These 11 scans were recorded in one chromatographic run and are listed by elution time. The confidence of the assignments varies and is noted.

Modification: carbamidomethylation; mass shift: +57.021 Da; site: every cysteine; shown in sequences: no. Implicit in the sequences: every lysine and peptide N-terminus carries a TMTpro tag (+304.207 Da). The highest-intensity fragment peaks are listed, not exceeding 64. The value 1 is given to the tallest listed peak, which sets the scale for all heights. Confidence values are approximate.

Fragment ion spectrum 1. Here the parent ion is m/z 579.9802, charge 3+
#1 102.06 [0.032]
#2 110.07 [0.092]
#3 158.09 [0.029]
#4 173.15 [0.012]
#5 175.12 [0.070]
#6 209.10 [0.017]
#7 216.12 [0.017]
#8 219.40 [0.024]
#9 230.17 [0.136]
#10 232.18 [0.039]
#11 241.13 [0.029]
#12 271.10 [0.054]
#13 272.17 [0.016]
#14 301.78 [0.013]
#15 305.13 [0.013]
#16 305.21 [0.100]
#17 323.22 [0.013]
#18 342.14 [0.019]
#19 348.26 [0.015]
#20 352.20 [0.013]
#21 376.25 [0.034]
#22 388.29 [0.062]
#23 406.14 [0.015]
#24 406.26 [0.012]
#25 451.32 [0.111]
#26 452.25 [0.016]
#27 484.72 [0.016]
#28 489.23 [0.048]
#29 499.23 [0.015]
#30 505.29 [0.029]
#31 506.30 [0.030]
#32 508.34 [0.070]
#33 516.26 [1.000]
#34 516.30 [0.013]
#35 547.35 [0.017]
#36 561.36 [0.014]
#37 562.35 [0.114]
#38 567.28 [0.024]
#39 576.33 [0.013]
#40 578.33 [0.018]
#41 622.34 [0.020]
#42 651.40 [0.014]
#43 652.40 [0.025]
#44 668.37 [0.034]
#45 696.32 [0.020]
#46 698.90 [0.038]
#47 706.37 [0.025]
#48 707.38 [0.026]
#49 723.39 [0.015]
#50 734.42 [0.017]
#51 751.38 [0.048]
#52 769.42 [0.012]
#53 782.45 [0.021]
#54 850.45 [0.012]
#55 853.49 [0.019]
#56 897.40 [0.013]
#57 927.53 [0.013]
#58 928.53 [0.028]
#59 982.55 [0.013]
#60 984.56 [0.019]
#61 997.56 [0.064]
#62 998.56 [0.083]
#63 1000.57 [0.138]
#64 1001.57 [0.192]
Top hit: TSEEVNKAHD
Certainty: 0.80
Ion assignments:
102.06 immonium E
110.07 immonium H
271.10 y2
305.21 tag ion
342.14 y3
406.26 b1
622.34 b3
698.90 b7^2
723.39 a4
734.42 b8^2
751.38 b4
850.45 b5

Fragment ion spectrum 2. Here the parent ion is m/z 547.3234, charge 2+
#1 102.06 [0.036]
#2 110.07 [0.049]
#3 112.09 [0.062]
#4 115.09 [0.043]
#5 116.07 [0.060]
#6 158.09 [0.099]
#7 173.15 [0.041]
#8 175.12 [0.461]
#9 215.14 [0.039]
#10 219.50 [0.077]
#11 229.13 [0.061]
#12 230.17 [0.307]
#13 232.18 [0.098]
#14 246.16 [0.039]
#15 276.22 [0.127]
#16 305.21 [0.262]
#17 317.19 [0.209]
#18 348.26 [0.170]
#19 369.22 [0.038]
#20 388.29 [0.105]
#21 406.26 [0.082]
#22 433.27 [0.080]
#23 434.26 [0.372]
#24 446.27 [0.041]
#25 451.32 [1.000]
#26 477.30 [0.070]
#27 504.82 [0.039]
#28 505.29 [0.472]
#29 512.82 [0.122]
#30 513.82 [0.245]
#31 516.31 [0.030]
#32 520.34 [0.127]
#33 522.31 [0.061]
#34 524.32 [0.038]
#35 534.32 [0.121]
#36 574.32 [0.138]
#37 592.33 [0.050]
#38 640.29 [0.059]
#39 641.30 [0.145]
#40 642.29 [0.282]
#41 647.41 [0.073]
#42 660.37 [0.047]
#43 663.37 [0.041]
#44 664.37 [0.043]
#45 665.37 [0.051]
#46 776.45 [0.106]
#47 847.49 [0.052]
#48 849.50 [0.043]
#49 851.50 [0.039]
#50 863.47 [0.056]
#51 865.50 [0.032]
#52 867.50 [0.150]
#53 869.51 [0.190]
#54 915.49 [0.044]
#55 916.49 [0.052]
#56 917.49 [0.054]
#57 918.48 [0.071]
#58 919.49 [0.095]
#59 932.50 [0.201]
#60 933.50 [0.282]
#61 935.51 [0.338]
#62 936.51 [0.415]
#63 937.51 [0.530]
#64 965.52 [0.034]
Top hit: QTLEAAR with an M+1 precursor
Certainty: 0.99
Ion assignments:
102.06 immonium E
112.09 immonium R-NH3
158.09 y1-NH3
175.12 y1
229.13 y2-NH3
246.16 y2
305.21 tag ion
317.19 y3
433.27 b1
516.31 b2-H2O
534.32 b2
647.41 b3
660.37 y6
776.45 b4
847.49 b5

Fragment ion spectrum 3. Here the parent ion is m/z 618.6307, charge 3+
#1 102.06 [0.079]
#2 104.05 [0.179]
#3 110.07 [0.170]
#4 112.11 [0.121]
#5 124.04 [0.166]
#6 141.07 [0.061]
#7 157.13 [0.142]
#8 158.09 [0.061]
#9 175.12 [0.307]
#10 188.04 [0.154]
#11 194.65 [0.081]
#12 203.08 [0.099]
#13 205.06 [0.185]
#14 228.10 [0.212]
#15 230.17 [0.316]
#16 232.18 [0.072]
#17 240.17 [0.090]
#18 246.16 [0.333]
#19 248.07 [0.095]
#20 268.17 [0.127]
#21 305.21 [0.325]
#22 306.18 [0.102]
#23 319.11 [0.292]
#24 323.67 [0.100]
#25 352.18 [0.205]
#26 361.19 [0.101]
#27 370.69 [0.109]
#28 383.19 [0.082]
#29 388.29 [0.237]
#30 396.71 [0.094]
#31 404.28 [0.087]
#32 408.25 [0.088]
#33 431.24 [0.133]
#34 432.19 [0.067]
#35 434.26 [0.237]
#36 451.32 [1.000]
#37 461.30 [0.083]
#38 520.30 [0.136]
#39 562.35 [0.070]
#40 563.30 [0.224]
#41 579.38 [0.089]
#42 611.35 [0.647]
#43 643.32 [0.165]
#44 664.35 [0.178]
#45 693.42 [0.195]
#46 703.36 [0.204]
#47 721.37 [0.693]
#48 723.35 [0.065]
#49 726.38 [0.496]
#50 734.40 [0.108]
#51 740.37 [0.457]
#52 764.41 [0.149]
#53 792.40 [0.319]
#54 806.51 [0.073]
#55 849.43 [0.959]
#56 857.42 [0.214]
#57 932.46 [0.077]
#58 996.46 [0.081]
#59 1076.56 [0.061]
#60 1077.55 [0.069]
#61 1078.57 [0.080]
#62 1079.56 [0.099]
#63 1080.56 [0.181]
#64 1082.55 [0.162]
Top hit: EETGAGM[+15.9949]MDCK with an M+1 precursor
Certainty: 0.98
Ion assignments:
102.06 immonium E
104.05 immonium M
205.06 int(GM[+15.9949])
305.21 tag ion
306.18 y2^2
434.26 b1
451.32 y1
563.30 b2
611.35 y2
664.35 b3
703.36 b4-H2O
721.37 b4
726.38 y3
764.41 a5
792.40 b5
849.43 b6
857.42 y4
932.46 b7-CH4SO
996.46 b7

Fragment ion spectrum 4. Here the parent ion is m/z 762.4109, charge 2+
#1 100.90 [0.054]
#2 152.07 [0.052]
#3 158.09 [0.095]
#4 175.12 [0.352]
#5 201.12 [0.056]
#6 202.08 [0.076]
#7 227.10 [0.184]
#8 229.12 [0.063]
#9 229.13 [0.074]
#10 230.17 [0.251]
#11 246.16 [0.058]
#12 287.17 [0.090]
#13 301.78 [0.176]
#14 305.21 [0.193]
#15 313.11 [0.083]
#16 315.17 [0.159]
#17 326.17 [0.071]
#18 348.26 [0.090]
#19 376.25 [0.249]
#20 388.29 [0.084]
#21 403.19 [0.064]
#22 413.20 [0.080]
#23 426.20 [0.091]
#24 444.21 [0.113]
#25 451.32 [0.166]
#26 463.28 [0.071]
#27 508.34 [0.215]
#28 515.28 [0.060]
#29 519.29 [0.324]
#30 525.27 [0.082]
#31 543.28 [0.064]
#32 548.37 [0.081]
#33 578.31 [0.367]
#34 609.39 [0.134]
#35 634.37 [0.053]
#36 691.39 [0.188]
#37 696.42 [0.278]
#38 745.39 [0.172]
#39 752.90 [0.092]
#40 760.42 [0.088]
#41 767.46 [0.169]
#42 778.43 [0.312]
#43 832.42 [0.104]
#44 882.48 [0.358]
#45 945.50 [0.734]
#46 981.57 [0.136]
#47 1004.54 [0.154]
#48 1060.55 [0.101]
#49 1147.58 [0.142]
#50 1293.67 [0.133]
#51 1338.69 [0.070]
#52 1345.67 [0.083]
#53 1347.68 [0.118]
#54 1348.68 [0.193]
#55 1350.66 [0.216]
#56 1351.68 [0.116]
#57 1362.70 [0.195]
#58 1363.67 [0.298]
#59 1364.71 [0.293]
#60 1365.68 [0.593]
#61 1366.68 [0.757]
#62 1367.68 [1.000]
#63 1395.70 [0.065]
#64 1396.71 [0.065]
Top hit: ASDLSPEVSSAR with an M+1 precursor
Certainty: 0.99
Ion assignments:
158.09 y1-NH3
175.12 y1
229.13 y2-NH3
246.16 y2
305.21 tag ion
326.17 int(PEV)
348.26 a1
376.25 b1
403.19 y4-NH3
413.20 int(DLSP)
463.28 b2
519.29 y5
578.31 b3
691.39 b4
745.39 y7
752.90 precursor-H2O^2
760.42 b5-H2O
778.43 b5
832.42 y8
945.50 y9
1004.54 b7
1060.55 y10
1147.58 y11
1348.68 b11

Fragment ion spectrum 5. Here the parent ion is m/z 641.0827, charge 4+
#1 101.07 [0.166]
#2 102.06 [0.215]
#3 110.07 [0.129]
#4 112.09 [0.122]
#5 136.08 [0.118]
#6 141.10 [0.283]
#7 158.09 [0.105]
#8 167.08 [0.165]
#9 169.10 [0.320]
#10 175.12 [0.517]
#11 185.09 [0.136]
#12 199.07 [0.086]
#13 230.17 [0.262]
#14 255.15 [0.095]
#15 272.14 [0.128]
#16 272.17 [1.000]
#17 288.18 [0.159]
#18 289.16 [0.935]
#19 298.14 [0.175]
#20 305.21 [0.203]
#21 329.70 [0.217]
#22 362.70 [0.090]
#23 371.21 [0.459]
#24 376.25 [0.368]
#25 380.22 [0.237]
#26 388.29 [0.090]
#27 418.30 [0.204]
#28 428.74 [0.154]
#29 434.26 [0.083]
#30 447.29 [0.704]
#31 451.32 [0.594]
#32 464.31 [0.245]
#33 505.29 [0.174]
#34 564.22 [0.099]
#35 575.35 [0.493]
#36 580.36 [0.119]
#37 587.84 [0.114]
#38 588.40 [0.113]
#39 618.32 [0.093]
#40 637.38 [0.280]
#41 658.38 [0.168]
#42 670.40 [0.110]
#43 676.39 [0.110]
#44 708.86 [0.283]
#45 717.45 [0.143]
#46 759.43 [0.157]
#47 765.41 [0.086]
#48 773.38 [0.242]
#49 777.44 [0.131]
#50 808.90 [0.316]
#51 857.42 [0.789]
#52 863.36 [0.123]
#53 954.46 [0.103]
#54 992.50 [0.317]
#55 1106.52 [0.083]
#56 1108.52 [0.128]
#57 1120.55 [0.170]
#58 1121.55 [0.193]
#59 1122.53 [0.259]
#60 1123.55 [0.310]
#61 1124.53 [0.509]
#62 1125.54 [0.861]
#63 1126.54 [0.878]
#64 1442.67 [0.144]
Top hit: AAQTTAPAESTASVDADRLEPR
Certainty: 0.99
Ion assignments:
101.07 immonium Q
102.06 immonium E
112.09 immonium R-NH3
158.09 y1-NH3
175.12 y1
255.15 y2-NH3
272.17 y2
298.14 int(PAE)
305.21 tag ion
376.25 b1
428.74 y7^2
447.29 b2
575.35 b3
658.38 b4-H2O
670.40 y5
676.39 b4
708.86 y13^2
759.43 b5-H2O
773.38 y14^2
777.44 b5
808.90 y15^2
857.42 y16^2
954.46 y8-NH3

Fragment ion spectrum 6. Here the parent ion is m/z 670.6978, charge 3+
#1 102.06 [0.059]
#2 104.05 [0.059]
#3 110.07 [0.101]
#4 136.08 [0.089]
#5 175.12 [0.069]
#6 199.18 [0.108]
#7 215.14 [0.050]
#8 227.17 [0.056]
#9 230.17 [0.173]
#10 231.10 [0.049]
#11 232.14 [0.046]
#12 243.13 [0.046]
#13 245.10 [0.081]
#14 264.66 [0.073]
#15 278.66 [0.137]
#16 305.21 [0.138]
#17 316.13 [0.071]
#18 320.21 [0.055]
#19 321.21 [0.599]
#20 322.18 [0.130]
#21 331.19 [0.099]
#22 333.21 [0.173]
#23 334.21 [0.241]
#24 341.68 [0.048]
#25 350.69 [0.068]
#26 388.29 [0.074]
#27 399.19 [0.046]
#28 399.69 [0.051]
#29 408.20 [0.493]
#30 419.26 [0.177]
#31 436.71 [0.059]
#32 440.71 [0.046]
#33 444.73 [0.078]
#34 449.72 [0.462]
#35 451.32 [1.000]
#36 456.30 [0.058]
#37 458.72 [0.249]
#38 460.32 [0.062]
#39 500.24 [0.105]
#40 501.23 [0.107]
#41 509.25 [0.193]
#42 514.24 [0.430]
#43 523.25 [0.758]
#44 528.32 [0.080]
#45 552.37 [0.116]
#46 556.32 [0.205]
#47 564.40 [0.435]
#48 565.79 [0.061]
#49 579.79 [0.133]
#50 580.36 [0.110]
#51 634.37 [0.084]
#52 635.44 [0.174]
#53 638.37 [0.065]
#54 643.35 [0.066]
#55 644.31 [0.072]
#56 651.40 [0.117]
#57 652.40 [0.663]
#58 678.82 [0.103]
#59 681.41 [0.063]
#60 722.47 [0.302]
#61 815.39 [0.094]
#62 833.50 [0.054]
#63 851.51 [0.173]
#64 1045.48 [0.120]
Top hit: NHSGDTEIESAIK with an M+1 precursor
Certainty: 0.99
Ion assignments:
102.06 immonium E
110.07 immonium H
215.14 int(EI-CO)
231.10 int(TE)
243.13 int(EI)
278.66 b2^2
305.21 tag ion
322.18 b3^2
341.68 b4-H2O^2
350.69 b4^2
399.19 b5-H2O^2
399.69 b5-NH3^2
408.20 b5^2
419.26 b1
449.72 b6-H2O^2
451.32 y1
458.72 b6^2
514.24 b7-H2O^2
523.25 b7^2
528.32 a2
556.32 b2
564.40 y2
579.79 b8^2
635.44 y3
643.35 b3
644.31 b9^2
678.82 b10-H2O^2
722.47 y4
815.39 b5
833.50 y5-H2O
851.51 y5
1045.48 b7

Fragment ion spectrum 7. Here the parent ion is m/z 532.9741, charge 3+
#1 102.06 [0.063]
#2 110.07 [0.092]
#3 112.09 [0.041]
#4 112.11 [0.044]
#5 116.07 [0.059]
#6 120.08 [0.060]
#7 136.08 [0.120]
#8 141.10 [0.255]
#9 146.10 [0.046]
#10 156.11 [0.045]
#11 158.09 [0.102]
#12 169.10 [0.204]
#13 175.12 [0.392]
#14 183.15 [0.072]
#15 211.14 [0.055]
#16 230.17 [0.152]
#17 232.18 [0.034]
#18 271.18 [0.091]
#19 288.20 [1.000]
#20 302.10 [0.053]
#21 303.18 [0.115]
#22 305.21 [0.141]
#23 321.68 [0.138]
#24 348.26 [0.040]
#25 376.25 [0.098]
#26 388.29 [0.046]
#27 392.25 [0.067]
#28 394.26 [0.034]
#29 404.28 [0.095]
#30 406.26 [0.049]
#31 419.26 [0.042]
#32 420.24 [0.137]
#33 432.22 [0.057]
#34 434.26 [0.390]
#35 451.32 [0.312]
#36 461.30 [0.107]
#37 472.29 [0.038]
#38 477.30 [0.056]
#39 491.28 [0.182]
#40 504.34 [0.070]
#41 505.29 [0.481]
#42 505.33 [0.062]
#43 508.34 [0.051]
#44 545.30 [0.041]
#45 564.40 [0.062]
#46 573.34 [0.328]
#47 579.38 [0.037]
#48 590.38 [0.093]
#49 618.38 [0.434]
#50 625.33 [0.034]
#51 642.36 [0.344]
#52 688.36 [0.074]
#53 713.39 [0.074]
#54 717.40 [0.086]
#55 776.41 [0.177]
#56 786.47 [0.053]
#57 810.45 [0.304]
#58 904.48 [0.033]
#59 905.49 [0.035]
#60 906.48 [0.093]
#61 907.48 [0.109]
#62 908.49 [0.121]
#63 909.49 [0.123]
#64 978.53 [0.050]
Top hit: EAIPAPAPIEQR with an M+1 precursor
Certainty: 0.99
Ion assignments:
102.06 immonium E
112.09 immonium R-NH3
158.09 y1-NH3
175.12 y1
303.18 y2
305.21 tag ion
321.68 y5^2
406.26 a1
432.22 y3
434.26 b1
477.30 a2
505.29 b2
545.30 y4
590.38 a3
618.38 b3
625.33 y5-NH3
642.36 y5
713.39 y6
786.47 b5
810.45 y7
978.53 y9

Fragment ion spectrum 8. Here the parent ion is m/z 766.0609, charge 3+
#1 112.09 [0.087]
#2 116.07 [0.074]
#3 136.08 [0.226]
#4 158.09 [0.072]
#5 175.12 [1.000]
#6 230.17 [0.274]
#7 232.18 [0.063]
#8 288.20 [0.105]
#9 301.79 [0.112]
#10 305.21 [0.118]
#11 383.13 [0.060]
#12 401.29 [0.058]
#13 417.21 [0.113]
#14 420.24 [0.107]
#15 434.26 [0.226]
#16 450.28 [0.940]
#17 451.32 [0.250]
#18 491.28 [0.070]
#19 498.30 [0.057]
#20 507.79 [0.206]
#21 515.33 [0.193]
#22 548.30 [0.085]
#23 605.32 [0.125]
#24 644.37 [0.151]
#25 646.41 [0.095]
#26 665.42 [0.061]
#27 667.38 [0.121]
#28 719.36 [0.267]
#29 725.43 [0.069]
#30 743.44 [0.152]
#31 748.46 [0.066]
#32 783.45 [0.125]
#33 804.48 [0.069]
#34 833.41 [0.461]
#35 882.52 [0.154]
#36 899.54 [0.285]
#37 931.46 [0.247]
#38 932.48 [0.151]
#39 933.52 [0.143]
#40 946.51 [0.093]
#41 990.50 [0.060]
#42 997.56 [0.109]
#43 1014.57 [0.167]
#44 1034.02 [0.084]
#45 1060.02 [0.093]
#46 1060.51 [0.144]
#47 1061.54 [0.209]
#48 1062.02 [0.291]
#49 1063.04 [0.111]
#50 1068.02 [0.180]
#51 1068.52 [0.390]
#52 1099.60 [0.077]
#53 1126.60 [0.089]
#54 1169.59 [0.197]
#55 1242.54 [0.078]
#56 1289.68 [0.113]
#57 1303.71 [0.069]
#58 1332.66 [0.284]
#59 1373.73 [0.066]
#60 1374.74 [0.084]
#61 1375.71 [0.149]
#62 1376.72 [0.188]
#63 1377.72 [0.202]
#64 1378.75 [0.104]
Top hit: EGGGNNIYGDDVRENLLR with an M+1 precursor
Certainty: 0.99
Ion assignments:
112.09 immonium R-NH3
136.08 immonium Y
158.09 y1-NH3
175.12 y1
288.20 y2
305.21 tag ion
401.29 y3
434.26 b1
450.28 y7^2
491.28 b2
498.30 y4-NH3
507.79 y8^2
515.33 y4
548.30 b3
605.32 b4
644.37 y5
719.36 b5
783.45 y6-NH3
833.41 b6
882.52 y7-NH3
899.54 y7
931.46 y17^2
1014.57 y8
1169.59 y10-NH3
1332.66 y11-NH3

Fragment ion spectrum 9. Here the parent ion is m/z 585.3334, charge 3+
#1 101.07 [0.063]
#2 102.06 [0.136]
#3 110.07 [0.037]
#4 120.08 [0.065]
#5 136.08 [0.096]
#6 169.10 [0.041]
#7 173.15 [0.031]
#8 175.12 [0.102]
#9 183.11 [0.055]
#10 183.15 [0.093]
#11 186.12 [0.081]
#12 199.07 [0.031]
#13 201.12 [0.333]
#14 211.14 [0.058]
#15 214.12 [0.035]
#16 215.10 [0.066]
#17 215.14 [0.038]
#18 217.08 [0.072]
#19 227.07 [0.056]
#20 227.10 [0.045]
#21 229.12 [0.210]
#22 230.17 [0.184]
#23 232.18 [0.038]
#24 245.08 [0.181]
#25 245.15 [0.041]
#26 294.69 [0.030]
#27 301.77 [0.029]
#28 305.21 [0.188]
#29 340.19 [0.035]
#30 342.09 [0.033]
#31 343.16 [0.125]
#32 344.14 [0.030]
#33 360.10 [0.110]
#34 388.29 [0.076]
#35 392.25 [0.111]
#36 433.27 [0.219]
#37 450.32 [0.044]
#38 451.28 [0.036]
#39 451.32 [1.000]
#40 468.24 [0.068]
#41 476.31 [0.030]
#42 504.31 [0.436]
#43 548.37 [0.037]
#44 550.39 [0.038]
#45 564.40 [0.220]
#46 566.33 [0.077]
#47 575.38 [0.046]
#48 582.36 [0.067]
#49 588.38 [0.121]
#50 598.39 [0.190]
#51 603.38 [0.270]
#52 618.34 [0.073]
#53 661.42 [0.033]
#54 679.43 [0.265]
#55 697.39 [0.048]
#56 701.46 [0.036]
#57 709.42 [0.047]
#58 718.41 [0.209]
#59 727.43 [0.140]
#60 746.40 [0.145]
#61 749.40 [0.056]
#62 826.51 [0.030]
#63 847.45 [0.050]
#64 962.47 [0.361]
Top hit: QAVDEDIDLK
Certainty: 0.99
Ion assignments:
101.07 immonium Q
102.06 immonium E
201.12 int(DI-CO)
215.10 int(VD)
217.08 int(DE-CO)
227.07 int(DE-H2O)
229.12 int(DI)
245.08 int(DE)
305.21 tag ion
342.09 int(DED-H2O)
344.14 int(VDE)
360.10 int(DED)
433.27 b1
451.32 y1
476.31 a2
504.31 b2
564.40 y2
575.38 a3
603.38 b3
661.42 y3-H2O
679.43 y3
718.41 b4
847.45 b5
962.47 b6

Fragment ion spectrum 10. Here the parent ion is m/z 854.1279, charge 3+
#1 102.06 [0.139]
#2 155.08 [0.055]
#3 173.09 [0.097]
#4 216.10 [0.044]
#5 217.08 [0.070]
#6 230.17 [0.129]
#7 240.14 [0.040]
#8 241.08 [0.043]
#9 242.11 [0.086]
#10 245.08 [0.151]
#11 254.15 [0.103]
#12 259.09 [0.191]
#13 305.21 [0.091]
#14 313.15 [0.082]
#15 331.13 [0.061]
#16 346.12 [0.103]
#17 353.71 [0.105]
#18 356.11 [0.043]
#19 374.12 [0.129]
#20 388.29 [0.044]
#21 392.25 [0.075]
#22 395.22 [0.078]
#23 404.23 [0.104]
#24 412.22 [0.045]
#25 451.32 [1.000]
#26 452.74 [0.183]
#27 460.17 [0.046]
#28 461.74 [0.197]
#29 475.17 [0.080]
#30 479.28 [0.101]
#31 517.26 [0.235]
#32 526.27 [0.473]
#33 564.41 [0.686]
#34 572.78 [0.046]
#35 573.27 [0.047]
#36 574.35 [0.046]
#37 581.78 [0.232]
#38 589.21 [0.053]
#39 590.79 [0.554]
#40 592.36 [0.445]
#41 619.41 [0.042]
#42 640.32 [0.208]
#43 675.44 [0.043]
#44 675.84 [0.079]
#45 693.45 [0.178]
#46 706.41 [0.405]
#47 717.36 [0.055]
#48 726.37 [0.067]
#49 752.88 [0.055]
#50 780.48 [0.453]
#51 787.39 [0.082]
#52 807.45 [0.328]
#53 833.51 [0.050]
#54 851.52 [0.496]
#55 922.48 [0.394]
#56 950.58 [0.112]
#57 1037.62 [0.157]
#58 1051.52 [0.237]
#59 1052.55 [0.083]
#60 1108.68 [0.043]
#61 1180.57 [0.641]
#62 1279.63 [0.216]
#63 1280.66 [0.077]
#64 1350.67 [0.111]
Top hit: SSINTDEEVATASVASEIK with an M+1 precursor
Certainty: 0.99
Ion assignments:
102.06 immonium E
155.08 int(AT-H2O)
173.09 int(AT)
216.10 int(NT)
217.08 int(TD)
241.08 int(EE-H2O)
245.08 int(DE)
259.09 int(EE)
305.21 tag ion
331.13 int(NTD)
346.12 int(TDE)
356.11 int(DEE-H2O)
374.12 int(DEE)
392.25 b1
451.32 y1
460.17 int(NTDE)
475.17 int(TDEE)
479.28 b2
564.41 y2
574.35 b3-H2O
592.36 b3
675.44 y3-H2O
693.45 y3
706.41 b4
780.48 y4
807.45 b5
833.51 y5-H2O
851.52 y5
922.48 b6
950.58 y6
1037.62 y7
1051.52 b7
1180.57 b8
1279.63 b9
1350.67 b10

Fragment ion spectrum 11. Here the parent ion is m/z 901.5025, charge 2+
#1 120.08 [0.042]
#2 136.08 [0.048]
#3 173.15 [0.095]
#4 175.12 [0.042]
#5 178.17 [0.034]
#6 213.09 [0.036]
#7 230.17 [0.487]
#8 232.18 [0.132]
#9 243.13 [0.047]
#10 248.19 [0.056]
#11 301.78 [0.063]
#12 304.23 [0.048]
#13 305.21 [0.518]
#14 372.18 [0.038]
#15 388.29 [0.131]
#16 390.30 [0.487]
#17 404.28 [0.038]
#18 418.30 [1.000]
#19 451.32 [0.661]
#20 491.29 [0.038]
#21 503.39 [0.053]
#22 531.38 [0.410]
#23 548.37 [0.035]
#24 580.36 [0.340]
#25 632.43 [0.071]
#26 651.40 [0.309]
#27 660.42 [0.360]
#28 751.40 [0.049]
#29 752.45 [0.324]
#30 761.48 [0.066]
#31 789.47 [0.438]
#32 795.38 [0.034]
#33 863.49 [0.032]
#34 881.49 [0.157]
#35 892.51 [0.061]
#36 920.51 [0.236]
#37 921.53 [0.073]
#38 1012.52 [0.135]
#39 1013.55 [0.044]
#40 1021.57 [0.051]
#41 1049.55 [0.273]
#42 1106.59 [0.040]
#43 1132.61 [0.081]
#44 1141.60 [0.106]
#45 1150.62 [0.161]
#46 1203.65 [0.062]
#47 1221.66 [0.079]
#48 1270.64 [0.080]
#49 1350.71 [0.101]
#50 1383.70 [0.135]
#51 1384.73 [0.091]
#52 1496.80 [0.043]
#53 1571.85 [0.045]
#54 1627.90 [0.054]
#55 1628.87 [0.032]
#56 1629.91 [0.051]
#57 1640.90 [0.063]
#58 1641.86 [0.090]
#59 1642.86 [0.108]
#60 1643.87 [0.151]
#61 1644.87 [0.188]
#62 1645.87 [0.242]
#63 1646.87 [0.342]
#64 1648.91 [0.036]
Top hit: ILEEMETAEK with an M+1 precursor
Certainty: 0.99
Ion assignments:
243.13 int(LE)
305.21 tag ion
372.18 int(LEE)
390.30 a1
418.30 b1
451.32 y1
503.39 a2
531.38 b2
580.36 y2
632.43 a3
651.40 y3
660.42 b3
752.45 y4
789.47 b4
881.49 y5
892.51 a5
920.51 b5
1012.52 y6
1049.55 b6
1383.70 y9

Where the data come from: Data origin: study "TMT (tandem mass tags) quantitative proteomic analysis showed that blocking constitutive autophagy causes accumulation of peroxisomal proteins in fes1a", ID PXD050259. This sample is of Arabidopsis thaliana origin. The peptides come from proteins digested with trypsin. Note that the data were acquired on Q Exactive HF with HCD fragmentation.